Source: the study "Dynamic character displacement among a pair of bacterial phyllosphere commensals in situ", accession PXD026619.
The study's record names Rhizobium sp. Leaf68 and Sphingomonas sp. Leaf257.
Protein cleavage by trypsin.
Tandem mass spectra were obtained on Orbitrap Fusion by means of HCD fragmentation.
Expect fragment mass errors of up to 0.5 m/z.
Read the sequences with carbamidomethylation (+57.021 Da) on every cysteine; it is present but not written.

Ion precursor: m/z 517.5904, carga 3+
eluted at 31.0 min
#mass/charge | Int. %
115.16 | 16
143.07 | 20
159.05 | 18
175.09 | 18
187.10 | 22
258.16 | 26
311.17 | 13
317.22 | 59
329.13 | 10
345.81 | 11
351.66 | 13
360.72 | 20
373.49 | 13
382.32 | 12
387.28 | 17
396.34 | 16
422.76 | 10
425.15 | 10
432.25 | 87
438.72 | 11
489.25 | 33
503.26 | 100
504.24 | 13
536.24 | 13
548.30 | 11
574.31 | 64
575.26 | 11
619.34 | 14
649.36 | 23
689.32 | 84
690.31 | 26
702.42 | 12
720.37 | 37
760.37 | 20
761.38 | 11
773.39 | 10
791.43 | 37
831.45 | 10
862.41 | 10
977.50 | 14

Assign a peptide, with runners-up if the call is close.
TPEHALAAADAADAAR (confident)

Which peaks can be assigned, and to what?
175.09 is y1 | 317.22 is y3 | 360.72 is b7 2+ | 387.28 is b8-H2O 2+ | 396.34 is b8 2+ | 422.76 is b9-H2O 2+ | 432.25 is y4 | 489.25 is b10 2+ | 503.26 is y5 | 504.24 is y5 iso1 | 536.24 is b5 | 574.31 is y6 | 575.26 is y6 iso1 | 649.36 is b6 | 689.32 is y7 | 690.31 is y7 iso1 | 702.42 is b7-H2O | 720.37 is b7 | 760.37 is y8 | 761.38 is y8 iso1 | 773.39 is b8-H2O | 791.43 is b8 | 831.45 is y9 | 862.41 is b9 | 977.50 is b10

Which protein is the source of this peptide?
Glutamyl-tRNA(Gln) amidotransferase subunit A (gatA, A0A7Y7UPF2, Sphingomonas sanguinis), residues 47 to 62.

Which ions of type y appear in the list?
y1, y3, y4, y5, y6, y7, y8 and y9.

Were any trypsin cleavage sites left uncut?
No site was missed.

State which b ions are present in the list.
b5, b6, b7, b8, b9 and b10.